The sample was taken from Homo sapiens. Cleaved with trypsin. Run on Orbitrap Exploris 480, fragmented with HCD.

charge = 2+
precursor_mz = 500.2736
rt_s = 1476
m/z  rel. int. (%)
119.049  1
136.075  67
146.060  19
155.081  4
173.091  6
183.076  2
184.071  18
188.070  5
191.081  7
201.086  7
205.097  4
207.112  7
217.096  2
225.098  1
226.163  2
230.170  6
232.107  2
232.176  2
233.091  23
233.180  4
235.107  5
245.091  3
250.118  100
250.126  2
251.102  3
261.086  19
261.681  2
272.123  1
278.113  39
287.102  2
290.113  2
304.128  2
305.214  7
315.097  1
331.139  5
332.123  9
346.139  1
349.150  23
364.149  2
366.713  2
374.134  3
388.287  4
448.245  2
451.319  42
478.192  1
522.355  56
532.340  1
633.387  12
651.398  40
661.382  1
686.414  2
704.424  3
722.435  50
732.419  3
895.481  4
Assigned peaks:
451.319,y1
522.355,y2
651.398,y3
722.435,y4
278.113,b3
349.150,b4
478.192,b5
633.387,y3-H2O
704.424,y4-H2O
331.139,b4-H2O
250.118,a3
173.091,internal AE-CO
183.076,internal AE-H2O
201.086,internal AE
207.112,internal YA-CO
235.107,internal YA
272.123,internal AEA
346.139,internal YAE-H2O
364.149,internal YAE
136.075,imm Y
305.214,whole tag
Possible sequences:
1. GGYAEAK(+304.21) [0.65]
Measured neutral mass: 998.533 Da